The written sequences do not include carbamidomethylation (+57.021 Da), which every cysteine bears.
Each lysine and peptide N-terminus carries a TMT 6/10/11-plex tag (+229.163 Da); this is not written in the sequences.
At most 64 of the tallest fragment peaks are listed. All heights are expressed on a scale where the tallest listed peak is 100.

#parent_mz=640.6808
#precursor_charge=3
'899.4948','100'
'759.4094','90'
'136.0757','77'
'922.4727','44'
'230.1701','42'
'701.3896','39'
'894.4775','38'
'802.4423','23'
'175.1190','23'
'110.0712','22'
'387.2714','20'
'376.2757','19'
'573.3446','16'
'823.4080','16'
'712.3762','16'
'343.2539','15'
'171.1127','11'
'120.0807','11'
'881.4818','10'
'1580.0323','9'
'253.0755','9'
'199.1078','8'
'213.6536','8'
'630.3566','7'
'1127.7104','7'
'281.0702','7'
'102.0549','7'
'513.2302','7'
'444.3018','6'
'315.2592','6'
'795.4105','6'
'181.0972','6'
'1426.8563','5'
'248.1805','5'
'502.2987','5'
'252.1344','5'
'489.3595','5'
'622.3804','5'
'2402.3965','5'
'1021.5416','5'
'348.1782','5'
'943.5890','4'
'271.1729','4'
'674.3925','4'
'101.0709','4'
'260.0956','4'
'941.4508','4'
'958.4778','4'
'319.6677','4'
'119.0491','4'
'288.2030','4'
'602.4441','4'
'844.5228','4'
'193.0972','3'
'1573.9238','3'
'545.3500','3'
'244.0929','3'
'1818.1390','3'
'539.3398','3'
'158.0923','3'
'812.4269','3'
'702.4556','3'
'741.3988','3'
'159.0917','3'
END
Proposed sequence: ITEEGYVPTAQDVLR [99%]
Chemical formula: C82[13C]4H139N20[15N]O28
Calculated mass: 1919.0203 Da
Precursor error: +0.1 ppm
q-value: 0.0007
Protein: Guanine nucleotide-binding protein subunit alpha-15 (GNA15, P30679)
Neutral mass: 1919.021 Da
Identified fragments:
m/z 175.12: y1+
m/z 288.20: y2+
m/z 387.27: y3+
m/z 502.30: y4+
m/z 630.36: y5+
m/z 701.39: y6+
m/z 802.44: y7+
m/z 899.49: y8+
m/z 343.25: b1+
m/z 444.30: b2+
m/z 573.34: b3+
m/z 759.41: b5+
m/z 922.47: b6+
m/z 1021.54: b7+
m/z 158.09: y1-NH3+
m/z 271.17: y2-NH3+
m/z 881.48: y8-H2O+
m/z 741.40: b5-H2O+
m/z 315.26: a1+
m/z 545.35: a3+
m/z 894.48: a6+
m/z 171.11: int PT-CO
m/z 181.10: int PT-H2O
m/z 199.11: int PT
m/z 244.09: int QD
m/z 513.23: int PTAQD
m/z 101.07: Imm-Q
m/z 102.05: Imm-E
m/z 136.08: Imm-Y
m/z 230.17: tag ion

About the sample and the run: Sample source (organism): Homo sapiens. Sample details: material: esophageal biopsy; multiplexed: Barrett's esophagus, paired adjacent normal and non-Barrett's control biopsies. Proteolysis: trypsin. The experiment used Q Exactive HF-X as its mass spectrometer. The software merged each recognised isotope cluster into one peak at charge 1.